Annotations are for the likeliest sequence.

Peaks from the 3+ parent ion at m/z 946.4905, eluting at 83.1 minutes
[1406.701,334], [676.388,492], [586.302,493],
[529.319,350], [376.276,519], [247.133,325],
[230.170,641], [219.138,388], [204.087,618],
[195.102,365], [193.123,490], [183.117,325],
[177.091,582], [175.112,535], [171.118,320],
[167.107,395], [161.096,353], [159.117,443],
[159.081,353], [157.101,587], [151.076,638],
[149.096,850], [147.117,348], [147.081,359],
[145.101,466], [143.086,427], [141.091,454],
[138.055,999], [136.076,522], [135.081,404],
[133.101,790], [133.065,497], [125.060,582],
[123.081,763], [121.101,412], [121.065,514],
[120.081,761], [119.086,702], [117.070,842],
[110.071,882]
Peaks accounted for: y12 = 1406.70, b3 +[TMT6plex]-ALD = 529.32, b4 +F = 676.39, b9²⁺ = 586.30, imm H = 110.07, imm F = 120.08, imm Y = 136.08, whole tag = 230.17
Top candidate: [TMT6plex]-ALDFHAETGFIYFADTTSYLIGR [0.60]; else anything else [0.40]
Observed mass: 2836.450 Da

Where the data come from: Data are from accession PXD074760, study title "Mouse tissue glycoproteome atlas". This one is from Mus musculus. Recorded for this sample: strain: C57BL/6N; material: small intestine; extract: glycopeptide enriched (ZIC-HILIC); sex: 5 male and 5 female mice plus pooled reference in one TMT set. Proteolytic enzyme: trypsin. Acquisition details: instrument Orbitrap Exploris 240, fragmentation HCD.